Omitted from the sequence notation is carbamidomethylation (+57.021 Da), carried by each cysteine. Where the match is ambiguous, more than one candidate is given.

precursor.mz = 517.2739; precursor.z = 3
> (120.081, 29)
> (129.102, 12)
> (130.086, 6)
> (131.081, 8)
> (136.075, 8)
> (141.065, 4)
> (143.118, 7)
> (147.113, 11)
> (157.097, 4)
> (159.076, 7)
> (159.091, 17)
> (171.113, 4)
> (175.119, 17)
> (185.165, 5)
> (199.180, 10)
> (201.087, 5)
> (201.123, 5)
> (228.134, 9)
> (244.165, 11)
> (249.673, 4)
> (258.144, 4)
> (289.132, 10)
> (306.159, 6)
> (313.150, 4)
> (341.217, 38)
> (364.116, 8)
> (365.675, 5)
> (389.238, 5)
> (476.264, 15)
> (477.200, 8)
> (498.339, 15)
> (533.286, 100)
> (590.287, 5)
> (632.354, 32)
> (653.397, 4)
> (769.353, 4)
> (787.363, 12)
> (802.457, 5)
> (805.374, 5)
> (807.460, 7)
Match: TDM(+15.99)LLGTGLVGGIMR, probability 0.99
Modifications: oxidation on M3 | Formula: C65H116N18O21S2 | Intensity explained: 59% | Bond coverage: 10 of 14 | Protein match: FAD-dependent pyridine nucleotide-disulfide oxidoreductase (TEPIRE1_1469, F4LUX7) | Residues: 33-47 | Organism: Tepidanaerobacter acetatoxydans | Measured neutral mass: 1548.800 Da | Order not shown by the fragments: T1-M3, G6-T7, G12-I13
Identified fragments: 175.119 y1; 306.159 y2; 476.264 y4; 533.286 y5; 632.354 y6; 802.457 y8; 364.116 b3; 477.200 b4; 590.287 b5; 805.374 b8; 289.132 y2-17; 787.363 b8-18; 129.102 internal VG-28; 131.081 internal GT-28; 141.065 internal GT-18; 143.118 internal LG-28; 157.097 internal VG; 159.076 internal GT; 171.113 internal LG; 228.134 internal GGI

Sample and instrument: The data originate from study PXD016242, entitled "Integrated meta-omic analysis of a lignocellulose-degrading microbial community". The digestion used trypsin. Mass spectrometer Q Exactive, fragmentation HCD.